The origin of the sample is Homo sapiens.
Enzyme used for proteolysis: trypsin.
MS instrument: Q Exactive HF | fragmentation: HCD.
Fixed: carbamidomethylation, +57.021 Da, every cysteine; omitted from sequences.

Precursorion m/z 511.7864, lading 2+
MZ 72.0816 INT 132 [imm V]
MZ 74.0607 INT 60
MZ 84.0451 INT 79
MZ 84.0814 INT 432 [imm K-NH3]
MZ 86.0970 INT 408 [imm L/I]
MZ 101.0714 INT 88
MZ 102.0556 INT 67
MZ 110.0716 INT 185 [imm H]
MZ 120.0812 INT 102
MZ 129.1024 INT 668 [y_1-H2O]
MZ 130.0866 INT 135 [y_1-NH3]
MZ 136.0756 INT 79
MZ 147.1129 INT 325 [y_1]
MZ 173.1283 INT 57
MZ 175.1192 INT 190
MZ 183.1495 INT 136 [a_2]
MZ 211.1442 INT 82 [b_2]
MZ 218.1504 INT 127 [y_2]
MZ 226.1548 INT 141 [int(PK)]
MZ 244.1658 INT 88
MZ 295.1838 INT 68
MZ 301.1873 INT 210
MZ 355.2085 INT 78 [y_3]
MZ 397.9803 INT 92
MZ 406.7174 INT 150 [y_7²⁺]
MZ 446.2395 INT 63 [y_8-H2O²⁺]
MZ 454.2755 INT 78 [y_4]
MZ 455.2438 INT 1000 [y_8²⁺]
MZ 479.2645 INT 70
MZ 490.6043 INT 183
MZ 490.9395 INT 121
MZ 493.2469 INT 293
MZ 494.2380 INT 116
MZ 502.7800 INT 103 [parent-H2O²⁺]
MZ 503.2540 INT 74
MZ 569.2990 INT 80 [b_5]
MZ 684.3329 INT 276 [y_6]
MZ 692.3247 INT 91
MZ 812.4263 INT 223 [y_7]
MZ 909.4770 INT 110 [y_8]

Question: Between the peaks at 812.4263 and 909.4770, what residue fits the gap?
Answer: The match is proline (P): gap 97.0507, residue mass 97.0528.

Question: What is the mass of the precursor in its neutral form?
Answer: Take the m/z, subtract 1.00728, multiply what remains by 2, and you get 1021.558 Da.

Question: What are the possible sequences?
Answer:
1. LPKDDVHAK - very high

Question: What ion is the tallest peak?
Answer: m/z 455.2438: y_8²⁺, the last 8 residues (PKDDVHAK), charge 2+.

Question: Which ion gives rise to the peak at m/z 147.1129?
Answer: Assignment for m/z 147.1129: y_1, i.e. the last residue (K), charge 1+.

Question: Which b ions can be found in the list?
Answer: b2 and b5.